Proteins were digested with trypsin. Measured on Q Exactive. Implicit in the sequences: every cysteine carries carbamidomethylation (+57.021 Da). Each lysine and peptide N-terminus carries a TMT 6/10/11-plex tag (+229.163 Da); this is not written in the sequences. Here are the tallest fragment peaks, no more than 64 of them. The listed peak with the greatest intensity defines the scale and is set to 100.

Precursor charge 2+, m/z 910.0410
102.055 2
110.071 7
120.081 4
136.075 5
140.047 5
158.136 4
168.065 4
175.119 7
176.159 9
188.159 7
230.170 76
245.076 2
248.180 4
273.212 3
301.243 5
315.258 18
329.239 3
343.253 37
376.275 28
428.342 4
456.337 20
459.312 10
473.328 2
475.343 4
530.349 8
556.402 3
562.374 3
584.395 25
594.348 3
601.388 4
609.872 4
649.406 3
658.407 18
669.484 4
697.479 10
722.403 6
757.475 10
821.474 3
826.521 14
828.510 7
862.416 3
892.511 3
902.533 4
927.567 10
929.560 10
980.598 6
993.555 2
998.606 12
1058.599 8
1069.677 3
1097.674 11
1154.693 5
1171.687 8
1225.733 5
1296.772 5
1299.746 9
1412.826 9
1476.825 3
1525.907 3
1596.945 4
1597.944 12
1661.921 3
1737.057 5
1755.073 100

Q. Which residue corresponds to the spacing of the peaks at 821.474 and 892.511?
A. The separation is 71.037, consistent with alanine (A) at residue mass 71.037.

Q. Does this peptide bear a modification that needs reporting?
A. Yes. To report: oxidation on M12.

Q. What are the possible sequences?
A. IIQLETAVGAAM[Oxidation]K
ID confidence: high, 99%

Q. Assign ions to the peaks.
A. 230.17 tag ion, 343.25 b1, 376.28 y1, 584.40 b3, 456.34 b2, 658.41 y5-CH4SO, 315.26 a1, 826.52 b5, 998.61 b7, 1097.67 b8, 757.48 y6-CH4SO, 929.56 y8-CH4SO, 927.57 b6, 459.31 y2-CH4SO, 697.48 b4, 1299.75 y11-CH4SO, 1412.83 y12-CH4SO, 530.35 y3-CH4SO, 1058.60 y9-CH4SO, 1171.69 y10-CH4SO, 828.51 y7-CH4SO, 980.60 b7-H2O, 722.40 y5, 1154.69 b9, 1225.73 b10, 1296.77 b11, 669.48 a4, 428.34 a2, 601.39 y4-CH4SO, 556.40 a3, 1069.68 a8, 821.47 y6, 892.51 y7, 1476.83 y12, 594.35 y3, 102.06 E immonium, 993.56 y8